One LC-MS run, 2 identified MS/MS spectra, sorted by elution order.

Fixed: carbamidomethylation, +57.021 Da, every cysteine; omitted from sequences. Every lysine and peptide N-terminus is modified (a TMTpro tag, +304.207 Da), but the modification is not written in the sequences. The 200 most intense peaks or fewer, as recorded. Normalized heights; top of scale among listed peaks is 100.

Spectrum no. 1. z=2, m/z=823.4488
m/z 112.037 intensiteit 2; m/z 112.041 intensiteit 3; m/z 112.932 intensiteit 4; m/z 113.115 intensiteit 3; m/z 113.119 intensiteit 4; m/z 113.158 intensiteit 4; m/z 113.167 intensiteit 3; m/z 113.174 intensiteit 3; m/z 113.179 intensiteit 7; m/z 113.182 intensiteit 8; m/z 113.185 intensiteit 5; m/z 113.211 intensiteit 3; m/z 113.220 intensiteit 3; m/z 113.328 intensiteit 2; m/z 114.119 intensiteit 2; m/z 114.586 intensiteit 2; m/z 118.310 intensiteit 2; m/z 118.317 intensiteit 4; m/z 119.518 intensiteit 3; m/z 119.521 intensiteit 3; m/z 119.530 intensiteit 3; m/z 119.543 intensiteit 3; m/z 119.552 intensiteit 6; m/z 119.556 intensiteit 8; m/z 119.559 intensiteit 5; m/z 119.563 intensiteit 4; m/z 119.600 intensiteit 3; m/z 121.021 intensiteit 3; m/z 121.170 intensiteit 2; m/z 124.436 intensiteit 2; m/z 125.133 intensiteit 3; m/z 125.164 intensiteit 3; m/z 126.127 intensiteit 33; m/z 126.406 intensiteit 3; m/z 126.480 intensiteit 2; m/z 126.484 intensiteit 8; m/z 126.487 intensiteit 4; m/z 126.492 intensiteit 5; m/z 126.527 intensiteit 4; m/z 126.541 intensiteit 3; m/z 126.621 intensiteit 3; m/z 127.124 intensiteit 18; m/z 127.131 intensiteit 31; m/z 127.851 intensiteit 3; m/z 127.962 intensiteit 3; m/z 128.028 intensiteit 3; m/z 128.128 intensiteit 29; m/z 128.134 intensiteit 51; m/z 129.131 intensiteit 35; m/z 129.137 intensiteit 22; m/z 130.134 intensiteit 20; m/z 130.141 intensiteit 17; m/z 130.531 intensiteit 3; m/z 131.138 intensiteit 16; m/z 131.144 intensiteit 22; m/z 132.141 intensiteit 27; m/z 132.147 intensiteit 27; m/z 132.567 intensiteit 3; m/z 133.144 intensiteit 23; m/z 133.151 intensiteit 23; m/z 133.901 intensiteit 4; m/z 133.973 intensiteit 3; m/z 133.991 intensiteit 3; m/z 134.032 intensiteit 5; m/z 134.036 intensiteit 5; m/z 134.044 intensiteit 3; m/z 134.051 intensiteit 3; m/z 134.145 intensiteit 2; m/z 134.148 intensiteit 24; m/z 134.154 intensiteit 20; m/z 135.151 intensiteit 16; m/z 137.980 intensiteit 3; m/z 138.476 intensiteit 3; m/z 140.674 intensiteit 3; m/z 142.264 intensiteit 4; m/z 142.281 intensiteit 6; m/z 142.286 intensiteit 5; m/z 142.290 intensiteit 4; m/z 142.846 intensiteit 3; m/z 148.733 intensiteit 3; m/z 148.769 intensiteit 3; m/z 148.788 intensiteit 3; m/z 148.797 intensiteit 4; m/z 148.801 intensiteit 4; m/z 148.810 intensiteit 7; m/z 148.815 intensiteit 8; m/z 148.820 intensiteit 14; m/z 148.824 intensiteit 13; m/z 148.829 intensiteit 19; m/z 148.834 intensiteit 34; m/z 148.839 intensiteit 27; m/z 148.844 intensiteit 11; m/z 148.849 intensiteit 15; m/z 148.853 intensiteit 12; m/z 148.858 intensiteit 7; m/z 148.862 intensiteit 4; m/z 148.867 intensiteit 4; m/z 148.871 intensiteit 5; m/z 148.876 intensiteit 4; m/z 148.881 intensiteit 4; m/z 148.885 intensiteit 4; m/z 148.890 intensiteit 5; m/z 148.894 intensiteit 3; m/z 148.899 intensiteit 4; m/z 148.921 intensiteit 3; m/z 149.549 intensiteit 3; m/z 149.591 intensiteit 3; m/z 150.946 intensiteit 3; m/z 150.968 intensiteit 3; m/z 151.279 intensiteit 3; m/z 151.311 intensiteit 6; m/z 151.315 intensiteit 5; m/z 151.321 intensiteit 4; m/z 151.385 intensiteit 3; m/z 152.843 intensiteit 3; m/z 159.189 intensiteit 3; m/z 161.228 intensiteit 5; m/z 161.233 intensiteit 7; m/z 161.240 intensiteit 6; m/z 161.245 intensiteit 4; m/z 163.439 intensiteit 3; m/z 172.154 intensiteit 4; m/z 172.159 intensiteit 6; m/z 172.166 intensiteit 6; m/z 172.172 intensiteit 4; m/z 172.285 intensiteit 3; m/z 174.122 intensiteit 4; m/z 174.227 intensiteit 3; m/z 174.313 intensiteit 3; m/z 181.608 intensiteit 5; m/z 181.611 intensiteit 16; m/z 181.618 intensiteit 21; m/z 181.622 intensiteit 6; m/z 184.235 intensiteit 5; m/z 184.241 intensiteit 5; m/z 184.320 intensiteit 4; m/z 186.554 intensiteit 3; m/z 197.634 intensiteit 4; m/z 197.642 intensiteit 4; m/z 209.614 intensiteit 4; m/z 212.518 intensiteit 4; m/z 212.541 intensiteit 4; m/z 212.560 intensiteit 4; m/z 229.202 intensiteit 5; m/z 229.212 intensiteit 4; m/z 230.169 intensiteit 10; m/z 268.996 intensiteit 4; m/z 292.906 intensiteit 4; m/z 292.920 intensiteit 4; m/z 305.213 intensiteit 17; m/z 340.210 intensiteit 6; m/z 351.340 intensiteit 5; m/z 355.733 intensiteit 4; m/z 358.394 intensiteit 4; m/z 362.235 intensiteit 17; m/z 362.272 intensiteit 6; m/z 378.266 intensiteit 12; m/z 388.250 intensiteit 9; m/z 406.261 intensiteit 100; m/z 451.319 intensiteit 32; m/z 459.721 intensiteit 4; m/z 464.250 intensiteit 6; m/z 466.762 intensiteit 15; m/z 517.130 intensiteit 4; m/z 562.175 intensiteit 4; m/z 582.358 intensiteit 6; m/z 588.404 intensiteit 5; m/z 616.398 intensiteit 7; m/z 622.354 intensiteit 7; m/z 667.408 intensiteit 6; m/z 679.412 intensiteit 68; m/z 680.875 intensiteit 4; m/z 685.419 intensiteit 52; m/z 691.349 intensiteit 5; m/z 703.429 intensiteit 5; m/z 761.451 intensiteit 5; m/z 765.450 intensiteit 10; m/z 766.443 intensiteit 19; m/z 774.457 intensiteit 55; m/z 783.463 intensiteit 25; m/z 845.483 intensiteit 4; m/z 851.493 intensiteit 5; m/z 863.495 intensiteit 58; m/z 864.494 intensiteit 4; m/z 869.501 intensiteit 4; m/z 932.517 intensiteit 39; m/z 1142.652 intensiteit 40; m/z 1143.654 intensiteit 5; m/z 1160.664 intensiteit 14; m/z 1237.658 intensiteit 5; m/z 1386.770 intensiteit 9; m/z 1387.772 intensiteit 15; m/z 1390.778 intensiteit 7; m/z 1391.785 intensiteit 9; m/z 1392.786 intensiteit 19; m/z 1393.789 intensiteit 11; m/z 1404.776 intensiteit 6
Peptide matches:
1. TPLS[Phospho]PSPMK | 0.99
Molecular formula: C58[13C]14H123N12[15N]4O22PS; Calculated mass: 1644.8807 Da; Explained intensity: 53%
Peak assignments: 126.127 -> reporter, 127.124 -> reporter, 127.131 -> reporter, 128.128 -> reporter, 128.134 -> reporter, 129.131 -> reporter, 129.137 -> reporter, 130.134 -> reporter, 130.141 -> reporter, 131.138 -> reporter, 131.144 -> reporter, 132.141 -> reporter, 132.147 -> reporter, 133.144 -> reporter, 133.151 -> reporter, 134.145 -> reporter, 134.148 -> reporter, 134.154 -> reporter, 135.151 -> reporter, 305.213 -> intact tag, 378.266 -> a1+, 406.261 -> b1+, 451.319 -> y1+, 466.762 -> y6-H3PO4++, 582.358 -> y2+, 588.404 -> a3+, 616.398 -> b3+, 679.412 -> y3+, 685.419 -> b4-H3PO4+, 766.443 -> y4+, 774.457 -> prec-H3PO4++, 845.483 -> y5-H2O+, 863.495 -> y5+, 864.494 -> y5+ M+1, 869.501 -> b6-H3PO4+, 932.517 -> y6-H3PO4+, 1142.652 -> y8-H3PO4+, 1143.654 -> y8-H3PO4+ M+1

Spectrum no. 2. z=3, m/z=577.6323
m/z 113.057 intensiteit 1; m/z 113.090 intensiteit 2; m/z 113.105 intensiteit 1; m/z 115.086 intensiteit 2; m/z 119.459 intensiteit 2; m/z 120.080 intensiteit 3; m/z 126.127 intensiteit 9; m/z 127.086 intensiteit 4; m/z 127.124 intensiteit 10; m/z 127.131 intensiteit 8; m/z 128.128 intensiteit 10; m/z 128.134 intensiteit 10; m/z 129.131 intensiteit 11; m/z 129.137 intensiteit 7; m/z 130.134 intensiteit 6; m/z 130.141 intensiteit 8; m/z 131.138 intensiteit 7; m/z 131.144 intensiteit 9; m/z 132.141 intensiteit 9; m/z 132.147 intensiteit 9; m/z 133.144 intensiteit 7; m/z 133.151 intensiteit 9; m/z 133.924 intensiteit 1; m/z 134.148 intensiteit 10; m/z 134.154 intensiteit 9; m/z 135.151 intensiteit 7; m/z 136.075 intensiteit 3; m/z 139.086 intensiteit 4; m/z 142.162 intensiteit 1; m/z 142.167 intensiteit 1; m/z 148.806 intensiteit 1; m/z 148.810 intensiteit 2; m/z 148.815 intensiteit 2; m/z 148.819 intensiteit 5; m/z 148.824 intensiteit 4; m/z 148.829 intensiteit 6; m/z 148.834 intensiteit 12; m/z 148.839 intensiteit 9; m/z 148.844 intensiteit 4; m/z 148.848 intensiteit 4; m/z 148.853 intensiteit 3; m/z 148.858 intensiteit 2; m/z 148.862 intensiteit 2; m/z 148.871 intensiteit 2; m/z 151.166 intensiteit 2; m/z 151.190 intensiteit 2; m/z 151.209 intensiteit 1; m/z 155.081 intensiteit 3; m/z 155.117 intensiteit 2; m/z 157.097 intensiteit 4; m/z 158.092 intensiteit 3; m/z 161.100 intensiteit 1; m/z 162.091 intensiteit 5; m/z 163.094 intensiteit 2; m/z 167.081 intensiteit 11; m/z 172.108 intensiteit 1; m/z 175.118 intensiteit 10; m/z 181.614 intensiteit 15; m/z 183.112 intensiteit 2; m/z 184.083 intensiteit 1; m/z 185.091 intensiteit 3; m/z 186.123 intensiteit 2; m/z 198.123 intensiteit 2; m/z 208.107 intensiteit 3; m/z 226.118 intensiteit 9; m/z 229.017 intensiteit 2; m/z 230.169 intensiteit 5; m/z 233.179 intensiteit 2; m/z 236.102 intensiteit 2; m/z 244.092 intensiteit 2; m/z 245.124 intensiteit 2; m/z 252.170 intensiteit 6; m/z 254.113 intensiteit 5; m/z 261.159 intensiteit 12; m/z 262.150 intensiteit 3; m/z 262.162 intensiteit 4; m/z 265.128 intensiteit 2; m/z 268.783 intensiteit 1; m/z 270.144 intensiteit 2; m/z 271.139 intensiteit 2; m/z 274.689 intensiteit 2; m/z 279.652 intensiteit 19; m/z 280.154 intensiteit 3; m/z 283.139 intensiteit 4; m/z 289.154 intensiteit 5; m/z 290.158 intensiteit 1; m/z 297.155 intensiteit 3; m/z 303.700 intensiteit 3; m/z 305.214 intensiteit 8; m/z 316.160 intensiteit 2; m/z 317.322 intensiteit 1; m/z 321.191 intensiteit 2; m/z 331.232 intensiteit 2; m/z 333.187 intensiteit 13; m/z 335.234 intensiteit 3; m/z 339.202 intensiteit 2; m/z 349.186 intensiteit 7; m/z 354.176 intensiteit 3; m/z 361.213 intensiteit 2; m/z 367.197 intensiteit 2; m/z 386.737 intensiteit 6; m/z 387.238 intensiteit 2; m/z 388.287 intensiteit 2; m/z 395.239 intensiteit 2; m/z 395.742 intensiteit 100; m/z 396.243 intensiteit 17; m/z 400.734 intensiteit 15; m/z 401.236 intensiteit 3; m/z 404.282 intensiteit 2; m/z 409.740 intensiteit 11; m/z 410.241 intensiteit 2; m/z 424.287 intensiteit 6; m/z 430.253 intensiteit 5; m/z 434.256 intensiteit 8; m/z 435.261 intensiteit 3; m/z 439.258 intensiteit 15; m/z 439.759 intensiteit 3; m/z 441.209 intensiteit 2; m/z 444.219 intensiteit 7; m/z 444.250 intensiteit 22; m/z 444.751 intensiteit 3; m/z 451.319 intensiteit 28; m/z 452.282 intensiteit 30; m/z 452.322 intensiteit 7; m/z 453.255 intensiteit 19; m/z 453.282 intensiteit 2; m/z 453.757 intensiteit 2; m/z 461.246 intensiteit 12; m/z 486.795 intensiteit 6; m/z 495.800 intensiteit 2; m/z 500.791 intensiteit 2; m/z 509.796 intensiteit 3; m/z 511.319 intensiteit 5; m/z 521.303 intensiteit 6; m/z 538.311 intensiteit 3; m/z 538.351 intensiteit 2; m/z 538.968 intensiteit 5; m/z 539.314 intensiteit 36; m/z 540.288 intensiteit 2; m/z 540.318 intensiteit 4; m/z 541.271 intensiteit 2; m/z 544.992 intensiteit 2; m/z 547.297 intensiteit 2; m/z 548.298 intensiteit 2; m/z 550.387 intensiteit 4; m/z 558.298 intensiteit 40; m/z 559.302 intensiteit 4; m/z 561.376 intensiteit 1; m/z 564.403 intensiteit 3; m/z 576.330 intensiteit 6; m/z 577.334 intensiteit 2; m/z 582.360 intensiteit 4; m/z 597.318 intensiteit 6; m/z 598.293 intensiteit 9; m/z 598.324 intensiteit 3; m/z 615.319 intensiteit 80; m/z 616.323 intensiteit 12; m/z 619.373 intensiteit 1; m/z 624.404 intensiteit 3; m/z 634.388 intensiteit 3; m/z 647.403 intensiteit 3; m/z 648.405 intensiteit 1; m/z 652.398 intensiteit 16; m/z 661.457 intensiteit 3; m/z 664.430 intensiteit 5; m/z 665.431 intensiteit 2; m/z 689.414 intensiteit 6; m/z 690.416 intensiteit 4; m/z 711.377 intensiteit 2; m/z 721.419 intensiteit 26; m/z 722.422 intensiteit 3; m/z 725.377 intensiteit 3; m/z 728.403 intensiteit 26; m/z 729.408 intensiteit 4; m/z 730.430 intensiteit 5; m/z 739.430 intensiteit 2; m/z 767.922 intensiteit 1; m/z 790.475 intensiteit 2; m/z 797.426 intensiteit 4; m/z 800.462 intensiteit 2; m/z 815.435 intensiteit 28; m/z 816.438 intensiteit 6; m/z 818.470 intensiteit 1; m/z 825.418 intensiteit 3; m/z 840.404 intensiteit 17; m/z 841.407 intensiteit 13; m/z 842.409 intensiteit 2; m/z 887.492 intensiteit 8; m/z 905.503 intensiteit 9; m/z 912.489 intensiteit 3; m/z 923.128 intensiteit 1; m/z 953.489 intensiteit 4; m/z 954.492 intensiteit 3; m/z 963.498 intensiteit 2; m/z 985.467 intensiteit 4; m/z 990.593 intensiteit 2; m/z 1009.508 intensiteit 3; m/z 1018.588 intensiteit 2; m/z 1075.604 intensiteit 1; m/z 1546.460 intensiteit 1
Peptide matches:
1. FSLS[Phospho]PSLGPQASR | 0.99
Molecular formula: C67[13C]7H121N18[15N]2O25P; Calculated mass: 1729.8725 Da; Explained intensity: 52%
Peak assignments: 120.080 -> imm(F), 126.127 -> reporter, 127.086 -> int. GP-CO, 127.124 -> reporter, 127.131 -> reporter, 128.128 -> reporter, 128.134 -> reporter, 129.131 -> reporter, 129.137 -> reporter, 130.134 -> reporter, 130.141 -> reporter, 131.138 -> reporter, 131.144 -> reporter, 132.141 -> reporter, 132.147 -> reporter, 133.144 -> reporter, 133.151 -> reporter, 134.148 -> reporter, 134.154 -> reporter, 135.151 -> reporter, 155.081 -> int. GP, 157.097 -> int. PS-CO, 158.092 -> y1-NH3+, 167.081 -> int. PS-H2O, 175.118 -> y1+, 185.091 -> int. PS, 198.123 -> int. PQ-CO, 226.118 -> int. PQ, 245.124 -> y2-NH3+, 262.150 -> y2+, 271.139 -> y5-NH3++, 279.652 -> y5++, 280.154 -> y5++ M+1, 283.139 -> int. GPQ, 297.155 -> int. PQA, 305.214 -> intact tag, 316.160 -> y3-NH3+, 333.187 -> y3+, 354.176 -> int. GPQA, 424.287 -> a1+, 444.219 -> y4-NH3+, 452.282 -> b1+, 453.282 -> b1+ M+1, 461.246 -> y4+, 511.319 -> a2+, 521.303 -> b2-H2O+, 539.314 -> b2+, 540.288 -> y5-H2O+, 540.318 -> b2+ M+1, 541.271 -> y5-NH3+, 558.298 -> y5+, 559.302 -> y5+ M+1, 598.293 -> y6-NH3+, 615.319 -> y6+, 616.323 -> y6+ M+1, 624.404 -> a3+, 634.388 -> b3-H2O+, 652.398 -> b3+, 711.377 -> y7-NH3+, 721.419 -> b4-H3PO4+, 722.422 -> b4-H3PO4+ M+1, 728.403 -> y7+, 729.408 -> y7+ M+1, 797.426 -> y8-H2O+, 815.435 -> y8+, 816.438 -> y8+ M+1, 818.470 -> b5-H3PO4+, 905.503 -> b6-H3PO4+, 912.489 -> y9+, 985.467 -> b6-H2O+, 1018.588 -> b7-H3PO4+, 1075.604 -> b8-H3PO4+

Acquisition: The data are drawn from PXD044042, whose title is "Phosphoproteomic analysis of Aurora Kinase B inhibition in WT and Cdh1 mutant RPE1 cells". Derived from Homo sapiens. Experimental condition: strain: RPE1; material: cells; tmt mix: wild type and Cdh1 mutant, barasertib and untreated. Protease: trypsin. Fragmentation was carried out by HCD, with Orbitrap Eclipse as the instrument.